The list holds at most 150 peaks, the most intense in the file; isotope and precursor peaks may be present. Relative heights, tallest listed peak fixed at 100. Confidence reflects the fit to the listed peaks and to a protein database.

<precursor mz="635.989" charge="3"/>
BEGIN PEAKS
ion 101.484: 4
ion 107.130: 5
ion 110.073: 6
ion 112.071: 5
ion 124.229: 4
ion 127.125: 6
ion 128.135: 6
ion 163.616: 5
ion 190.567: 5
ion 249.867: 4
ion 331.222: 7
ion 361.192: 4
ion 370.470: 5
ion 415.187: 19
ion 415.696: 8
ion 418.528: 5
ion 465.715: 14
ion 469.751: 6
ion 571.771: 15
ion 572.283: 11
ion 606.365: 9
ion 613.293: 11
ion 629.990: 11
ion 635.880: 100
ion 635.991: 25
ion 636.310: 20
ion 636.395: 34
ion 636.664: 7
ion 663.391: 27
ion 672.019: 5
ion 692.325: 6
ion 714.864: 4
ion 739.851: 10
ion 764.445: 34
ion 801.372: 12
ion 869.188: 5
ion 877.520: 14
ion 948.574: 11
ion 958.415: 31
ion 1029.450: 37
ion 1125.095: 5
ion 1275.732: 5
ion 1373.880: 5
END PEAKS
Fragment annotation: 606.365 is y3, 663.391 is y4, 764.445 is y5, 877.520 is y6, 948.574 is y7, 415.187 is b5^2, 958.415 is b6, 1029.450 is b7, 571.771 is b8^2, 714.864 is y11-NH3^2, 613.293 is b9-H2O^2, 692.325 is b11-H2O^2, 629.990 is parent-H2O^3, 635.991 is parent^3, 110.073 is Imm-H, 127.125 is tag reporter, 128.135 is tag reporter
Match: [TMT6plex]-C[Propionamide]GC[Propionamide]GHEALTGTEK[TMT6plex]
P(correct): 0.99
Modified residues: a TMT 6/10/11-plex tag on the N-terminus, propionamide on C1, propionamide on C3 and a TMT 6/10/11-plex tag on K13
Molecular formula: C73[13C]8H134N20[15N]2O26S2
Monoisotopic mass: 1904.9490 Da
Cleavages seen: 6 of 12
From protein: Myelin proteolipid protein (Plp1, P60202)
Observed mass: 1904.945 Da

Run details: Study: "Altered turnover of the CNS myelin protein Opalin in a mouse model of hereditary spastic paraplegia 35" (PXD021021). The sample was sourced from Mus musculus. Sample details: material: brain myelin; mixed conditions: wild type and FA2H knockout at 6, 13 and 17 months. Protein digestion was performed with trypsin. Note that the instrument was LTQ Orbitrap Velos. Fragment peaks have been charge-reduced to 1+ wherever their charge could be determined.